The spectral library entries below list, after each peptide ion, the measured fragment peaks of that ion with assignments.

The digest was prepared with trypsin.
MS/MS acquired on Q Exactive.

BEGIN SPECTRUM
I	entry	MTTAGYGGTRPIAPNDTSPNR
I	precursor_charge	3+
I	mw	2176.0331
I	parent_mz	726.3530
160.079:94;
173.093:15 int. TA;
175.120:24 y1;
185.092:22 int. SP;
204.134:13;
205.100:39 a2;
212.103:27 int. PN;
215.085:45 b2-H2O;
230.114:18 int. TAG;
233.096:37 b2;
256.130:12;
298.122:33;
316.133:76 b3-H2O;
351.203:22;
369.189:41 y3-NH3;
372.200:11 int. GGTR;
386.216:22 y3;
387.171:10 b4-H2O;
408.225:33;
473.249:24 y4;
479.231:15;
496.256:21;
571.288:28;
574.295:271 y5;
589.245:12;
592.284:14;
628.311:32;
689.322:23 y6;
691.335:11;
709.368:26;
803.366:33 y7;
805.383:23;
865.428:13;
873.458:20;
887.941:23;
892.415:48;
900.418:164 y8;
913.945:24 y18-NH3++;
922.457:22 y18++;
971.455:55 y9;
979.497:39;
1005.490:12;
1023.505:94 y20++;
1052.445:41;
1142.559:32;
1153.490:55;
1181.592:197 y11;
1199.583:78;
1270.622:50;
1277.637:13 b13;
1371.668:52;
1439.740:11;
1495.761:98 y14;
1535.760:20 y15-NH3;
1552.784:602 y15;
1715.848:335 y16;
1737.836:13;
1755.848:68 y17-NH3;
1772.871:1000 y17;
1843.906:510 y18;
1900.927:68;
1926.937:39 y19-H2O;
1944.954:619 y19;
2046.002:111 y20
END SPECTRUM
Conf.: 99%

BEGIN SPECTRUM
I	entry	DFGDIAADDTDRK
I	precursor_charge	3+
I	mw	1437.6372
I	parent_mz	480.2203
110.072:62;
115.087:53 int. AA-CO;
120.081:460 imm F;
129.103:97 y1-H2O;
130.065:84;
130.086:31 y1-NH3;
136.076:75;
143.082:37 int. AA;
145.097:175;
147.113:52 y1;
157.134:45 int. IA-CO;
167.082:37;
172.076:40;
173.092:72;
175.087:179;
175.119:118;
185.129:67 int. IA;
190.086:56;
201.123:300;
217.097:84;
230.113:47;
235.108:1000 a2;
258.145:45;
263.102:78 b2;
286.139:177 int. GDI;
303.214:154 y2;
317.175:35;
320.124:41 b3;
349.151:35;
357.177:48 int. GDIA;
391.194:66;
404.251:44;
418.242:38 y3;
457.228:69;
473.319:30;
487.298:30;
489.176:35;
505.299:51;
506.221:51;
519.289:224 y4;
588.346:70;
602.362:73;
618.382:128;
621.249:72;
634.316:290 y5;
692.284:115;
692.343:40;
713.393:58;
731.334:38 y6-H2O;
731.404:155;
742.321:28;
749.344:436 y6;
763.322:117;
774.426:148;
788.489:211;
802.367:60 y7-H2O;
820.380:681 y7;
823.434:38;
859.529:39;
873.409:47 y8-H2O;
891.417:750 y8;
959.505:35;
1004.498:61 y9;
1176.547:48 y11
END SPECTRUM
Conf.: 99%

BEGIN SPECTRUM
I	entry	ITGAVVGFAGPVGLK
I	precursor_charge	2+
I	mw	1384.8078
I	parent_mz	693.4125
159.077:25;
171.113:18;
185.165:265;
187.144:22 a2;
213.160:151;
215.139:20 b2;
228.098:15;
230.114:52 int. TGA;
233.129:17;
254.150:52 b3-H2O;
257.161:16;
258.145:20;
272.160:31 b3;
274.103:50;
275.171:15;
301.187:29;
315.203:20 a4;
329.182:65 int. TGAV;
343.198:30 b4;
375.152:15;
388.256:27;
390.166:16;
398.219:16;
414.167:23;
428.251:15;
432.171:21;
442.266:21 b5;
455.261:21;
487.219:29;
509.235:22;
513.339:32 y5;
525.314:66;
527.247:34;
545.258:26;
570.361:75 y6;
577.225:32;
634.289:26;
641.398:57 y7;
646.296:25;
662.318:14;
672.384:66;
674.291:56;
690.312:37;
743.352:25;
771.348:108;
787.377:69;
788.468:42 y8;
801.427:62;
845.488:264 y9;
856.435:41;
884.431:129;
915.436:32;
944.557:225 y10;
964.489:57;
1012.489:90;
1030.496:33;
1043.630:70 y11;
1061.542:401;
1140.586:48;
1158.594:1000;
1171.683:78 y13;
1272.734:16 y14;
1321.657:81;
1436.689:21
END SPECTRUM
Conf.: 99%

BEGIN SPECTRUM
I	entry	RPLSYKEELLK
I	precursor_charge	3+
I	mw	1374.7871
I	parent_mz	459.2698
101.071:55;
102.056:72 imm E;
104.053:154;
110.071:167;
120.081:69;
127.087:102;
129.066:48;
129.102:1000 y1-H2O;
130.086:649 y1-NH3;
136.076:370 imm Y;
147.113:436 y1;
157.097:118;
157.109:50;
159.113:111;
175.090:66;
175.108:89;
175.119:100 b3-H2O++;
185.092:67;
197.129:55;
215.139:72 int. EL-CO;
216.098:48;
217.136:48;
223.108:71;
241.083:56 int. EE-H2O;
243.134:50 int. EL;
254.162:55 b2;
259.092:135 int. EE;
260.197:148 y2;
349.236:46 b3-H2O;
354.166:51 int. EEL-H2O;
367.247:116 b3;
372.177:158 int. EEL;
373.282:55 y3;
374.175:63;
375.198:52;
409.231:111;
426.284:62 a4;
436.267:118 b4-H2O;
454.277:334 b4;
492.282:164 int. LSYK;
502.327:55 y4;
589.346:530 a5;
603.223:47;
613.356:94 y5-H2O;
617.341:440 b5;
631.366:395 y5;
634.367:303;
702.407:114;
709.333:86;
731.318:194;
745.435:201 b6;
759.461:117 y6;
855.434:60;
856.438:116;
856.467:232 b7-H2O;
874.479:227 b7;
942.542:79;
975.516:64;
1003.522:324 b8;
1071.584:137;
1088.612:403 a9;
1116.602:156 b9;
1201.692:89 y10-H2O;
1376.800:73
END SPECTRUM
Conf.: 99%

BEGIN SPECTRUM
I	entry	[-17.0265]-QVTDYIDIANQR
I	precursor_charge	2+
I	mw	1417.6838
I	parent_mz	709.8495
101.071:61 imm Q;
102.055:41;
110.072:67;
120.081:126;
129.103:97;
130.086:36;
136.076:313 imm Y;
147.113:62;
173.129:37 int. VT-CO;
175.119:114 y1;
177.102:67;
183.113:106 a2;
187.144:48;
189.087:23 int. TD-CO;
199.071:81 int. TD-H2O;
201.123:72 int. VT;
204.134:43;
205.097:38;
211.108:108 b2;
211.144:46;
215.139:46;
216.098:46;
217.082:173 int. TD;
228.134:33;
229.118:55 int. ID;
244.093:50;
249.160:46;
251.103:61 int. DY-CO;
258.124:25;
260.197:39;
279.097:29 int. DY;
286.151:44 y2-NH3;
294.145:59 b3-H2O;
312.155:121 b3;
334.141:27;
363.166:79;
381.177:61;
392.182:23 int. DYI;
400.193:52 y3-NH3;
409.172:223 b4-H2O;
417.220:129 y3;
423.224:26;
425.240:64;
427.182:553 b4;
488.258:408 y4;
536.311:28;
562.250:82 a5;
590.243:131 b5;
601.342:542 y5;
631.344:25;
632.326:27;
657.324:28;
684.428:42;
685.432:83;
699.341:50 y6-NH3;
716.369:1000 y6;
759.425:100;
829.452:609 y7;
872.507:54;
915.515:35;
973.027:74;
992.519:131 y8;
1001.548:42;
1107.539:26 y9
END SPECTRUM
Conf.: 99%